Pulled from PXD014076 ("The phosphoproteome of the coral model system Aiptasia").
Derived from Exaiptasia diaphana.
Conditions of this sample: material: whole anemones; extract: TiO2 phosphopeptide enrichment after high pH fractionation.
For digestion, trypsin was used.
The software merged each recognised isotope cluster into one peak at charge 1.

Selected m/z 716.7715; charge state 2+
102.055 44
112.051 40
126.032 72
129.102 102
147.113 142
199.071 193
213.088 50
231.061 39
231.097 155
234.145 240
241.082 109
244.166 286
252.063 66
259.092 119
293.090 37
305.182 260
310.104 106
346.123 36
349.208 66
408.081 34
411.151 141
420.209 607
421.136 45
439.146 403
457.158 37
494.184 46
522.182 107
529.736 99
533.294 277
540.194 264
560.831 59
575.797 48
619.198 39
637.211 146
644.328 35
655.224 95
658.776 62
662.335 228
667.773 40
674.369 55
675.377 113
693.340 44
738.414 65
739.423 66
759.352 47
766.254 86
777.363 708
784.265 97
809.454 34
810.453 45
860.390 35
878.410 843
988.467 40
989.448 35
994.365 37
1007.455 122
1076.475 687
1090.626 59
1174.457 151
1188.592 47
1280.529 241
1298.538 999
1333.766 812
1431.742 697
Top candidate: EES[Phospho]ETDEIDASK - 99%
Mods: phosphorylation on S3
Monoisotopic mass: 1431.5290 Da
Intensity explained: 45%
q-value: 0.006
Measured neutral mass: 1431.528 Da
Specificity: one end was not made by the enzyme
Order not fixed by the main ion series: none
Interpreted peaks:
878.410 → y8
777.363 → y7
1076.475 → y10-H3PO4
420.209 → y4
533.294 → y5
305.182 → y3
234.145 → y2
662.335 → y6
231.097 → a2
1174.457 → y10
147.113 → y1
1007.455 → y9
259.092 → b2
241.082 → b2-H2O
129.102 → y1-H2O
759.352 → y7-H2O
102.055 → a1
457.158 → b4-H3PO4
346.123 → int. ETD
644.328 → y6-H2O
989.448 → y9-H2O
408.081 → b3-H2O